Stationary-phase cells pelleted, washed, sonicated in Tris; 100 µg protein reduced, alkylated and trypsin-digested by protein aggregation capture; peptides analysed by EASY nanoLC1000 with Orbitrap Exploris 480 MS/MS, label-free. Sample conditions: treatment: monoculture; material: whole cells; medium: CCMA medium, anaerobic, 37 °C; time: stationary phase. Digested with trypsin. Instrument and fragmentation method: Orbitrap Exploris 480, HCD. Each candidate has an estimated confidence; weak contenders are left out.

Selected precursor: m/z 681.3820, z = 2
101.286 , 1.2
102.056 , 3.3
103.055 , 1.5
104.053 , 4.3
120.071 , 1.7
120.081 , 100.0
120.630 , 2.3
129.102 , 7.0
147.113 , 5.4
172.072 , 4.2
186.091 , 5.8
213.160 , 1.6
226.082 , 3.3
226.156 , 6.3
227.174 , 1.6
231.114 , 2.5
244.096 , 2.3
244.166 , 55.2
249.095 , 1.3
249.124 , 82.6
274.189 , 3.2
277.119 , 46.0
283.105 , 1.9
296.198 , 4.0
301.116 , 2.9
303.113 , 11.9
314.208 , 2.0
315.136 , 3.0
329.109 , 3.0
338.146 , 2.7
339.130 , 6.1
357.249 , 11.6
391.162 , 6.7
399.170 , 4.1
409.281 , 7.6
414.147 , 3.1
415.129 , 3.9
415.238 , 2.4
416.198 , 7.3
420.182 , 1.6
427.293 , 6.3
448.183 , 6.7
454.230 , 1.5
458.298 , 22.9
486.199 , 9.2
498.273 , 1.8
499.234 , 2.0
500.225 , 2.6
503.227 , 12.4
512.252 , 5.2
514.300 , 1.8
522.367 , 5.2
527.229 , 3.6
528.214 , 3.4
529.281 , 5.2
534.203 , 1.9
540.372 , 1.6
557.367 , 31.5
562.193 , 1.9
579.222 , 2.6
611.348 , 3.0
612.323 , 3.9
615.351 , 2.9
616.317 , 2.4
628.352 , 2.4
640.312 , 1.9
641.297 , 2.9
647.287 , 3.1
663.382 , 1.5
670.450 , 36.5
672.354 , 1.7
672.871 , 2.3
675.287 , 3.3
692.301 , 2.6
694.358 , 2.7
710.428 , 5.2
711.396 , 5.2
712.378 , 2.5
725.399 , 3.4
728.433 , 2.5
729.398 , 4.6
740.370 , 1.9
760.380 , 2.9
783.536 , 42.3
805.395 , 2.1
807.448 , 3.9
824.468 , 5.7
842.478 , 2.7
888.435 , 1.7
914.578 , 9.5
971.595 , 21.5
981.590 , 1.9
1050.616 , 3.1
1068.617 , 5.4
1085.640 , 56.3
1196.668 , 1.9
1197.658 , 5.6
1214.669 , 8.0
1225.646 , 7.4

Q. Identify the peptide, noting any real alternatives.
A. FENGMLIVTLPK (99%)

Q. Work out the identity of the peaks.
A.
* 147.11 = y_1
* 244.17 = y_2
* 357.25 = y_3
* 458.30 = y_4
* 557.37 = y_5
* 670.45 = y_6
* 783.54 = y_7
* 914.58 = y_8
* 971.60 = y_9
* 1085.64 = y_10
* 1214.67 = y_11
* 277.12 = b_2
* 391.16 = b_3
* 448.18 = b_4
* 579.22 = b_5
* 692.30 = b_6
* 805.40 = b_7
* 129.10 = y_1-H2O
* 226.16 = y_2-H2O
* 1068.62 = y_10-NH3
* 1196.67 = y_11-H2O
* 1197.66 = y_11-NH3
* 562.19 = b_5-NH3
* 675.29 = b_6-NH3
* 249.12 = a_2
* 672.87 = precursor-NH3++
* 172.07 = internal NG
* 213.16 = internal IV
* 226.08 = internal EN-H2O
* 227.17 = internal LI
* 244.10 = internal EN
* 283.11 = internal ENG-H2O
* 296.20 = internal IVT-H2O
* 301.12 = internal ENG
* 303.11 = internal NGM
* 314.21 = internal IVT
* 415.24 = internal GMLI
* 416.20 = internal NGML
* 427.29 = internal LIVT
* 102.06 = imm E
* 104.05 = imm M
* 120.08 = imm F